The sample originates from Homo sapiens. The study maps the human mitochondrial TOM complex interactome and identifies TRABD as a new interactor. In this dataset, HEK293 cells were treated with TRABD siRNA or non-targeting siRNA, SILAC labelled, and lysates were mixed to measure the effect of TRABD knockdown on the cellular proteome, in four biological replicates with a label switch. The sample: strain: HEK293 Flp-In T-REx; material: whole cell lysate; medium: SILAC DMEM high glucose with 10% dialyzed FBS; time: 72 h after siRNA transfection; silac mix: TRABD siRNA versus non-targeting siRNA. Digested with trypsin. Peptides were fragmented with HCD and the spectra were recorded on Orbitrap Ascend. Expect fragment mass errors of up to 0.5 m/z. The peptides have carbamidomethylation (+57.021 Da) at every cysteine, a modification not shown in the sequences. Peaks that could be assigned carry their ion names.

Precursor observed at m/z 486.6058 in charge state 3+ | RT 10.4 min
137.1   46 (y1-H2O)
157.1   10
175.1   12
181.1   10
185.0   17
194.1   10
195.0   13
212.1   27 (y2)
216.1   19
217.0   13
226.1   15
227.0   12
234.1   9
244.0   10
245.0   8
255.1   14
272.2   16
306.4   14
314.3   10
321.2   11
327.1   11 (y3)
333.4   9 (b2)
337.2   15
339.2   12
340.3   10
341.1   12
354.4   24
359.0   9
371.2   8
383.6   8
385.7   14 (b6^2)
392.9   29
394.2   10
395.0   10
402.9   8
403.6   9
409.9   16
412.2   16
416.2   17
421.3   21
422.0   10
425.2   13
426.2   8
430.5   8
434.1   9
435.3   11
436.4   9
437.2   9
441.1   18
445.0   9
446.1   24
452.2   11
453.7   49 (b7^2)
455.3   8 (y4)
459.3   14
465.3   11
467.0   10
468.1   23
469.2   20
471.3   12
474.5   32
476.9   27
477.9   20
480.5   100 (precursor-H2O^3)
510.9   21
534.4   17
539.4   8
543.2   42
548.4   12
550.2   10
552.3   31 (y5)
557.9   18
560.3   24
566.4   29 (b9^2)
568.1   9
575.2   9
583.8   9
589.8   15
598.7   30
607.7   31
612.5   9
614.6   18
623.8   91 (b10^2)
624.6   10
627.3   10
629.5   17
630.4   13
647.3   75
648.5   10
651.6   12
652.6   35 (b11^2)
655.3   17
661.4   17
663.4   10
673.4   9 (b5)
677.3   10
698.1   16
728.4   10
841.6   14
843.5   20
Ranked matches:
1. R[Label:13C(6)15N(4)]R[Label:13C(6)15N(4)]PENPK[Label:13C(6)15N(2)]PQDGK[Label:13C(6)15N(2)] (confidence 99%)
Monoisotopic mass: 1456.7984 Da | Precursor error: -2.0 ppm | Share of listed intensity explained: 26% | Bond coverage: 8 of 11 | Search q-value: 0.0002 | Protein's organism: Homo sapiens | Residues the ladder does not order: P3-N5